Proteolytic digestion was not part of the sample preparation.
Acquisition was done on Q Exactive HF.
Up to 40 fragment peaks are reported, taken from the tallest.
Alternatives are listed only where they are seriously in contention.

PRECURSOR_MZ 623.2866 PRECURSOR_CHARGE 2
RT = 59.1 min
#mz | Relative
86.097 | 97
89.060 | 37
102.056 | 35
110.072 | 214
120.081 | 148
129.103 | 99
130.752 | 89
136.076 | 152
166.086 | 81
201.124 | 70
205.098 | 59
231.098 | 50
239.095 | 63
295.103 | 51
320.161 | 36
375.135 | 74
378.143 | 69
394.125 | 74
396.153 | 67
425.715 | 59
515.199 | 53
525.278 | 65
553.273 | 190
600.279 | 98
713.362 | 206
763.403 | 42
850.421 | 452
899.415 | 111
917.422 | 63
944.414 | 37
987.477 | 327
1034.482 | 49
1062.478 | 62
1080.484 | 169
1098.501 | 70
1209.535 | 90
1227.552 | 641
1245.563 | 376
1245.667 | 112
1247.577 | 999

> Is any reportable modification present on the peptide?
No, none to report.

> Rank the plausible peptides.
EEHHLRDYF
Assignment confidence: very high

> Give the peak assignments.
imm(L/I) at 86.10, a1 at 102.06, imm(H) at 110.07, imm(F) at 120.08, imm(Y) at 136.08, y1 at 166.09, a2 at 231.10, b3-18 at 378.14, b3 at 396.15, y6^2 at 425.72, b4-18 at 515.20, y4 at 600.28, y5 at 713.36, y6 at 850.42, b7-18 at 899.42, b7 at 917.42, y7 at 987.48, b8-18 at 1062.48, b8 at 1080.48, prec at 1245.56

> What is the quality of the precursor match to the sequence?
m/z (calc) = 623.2860; error = +1.0 ppm.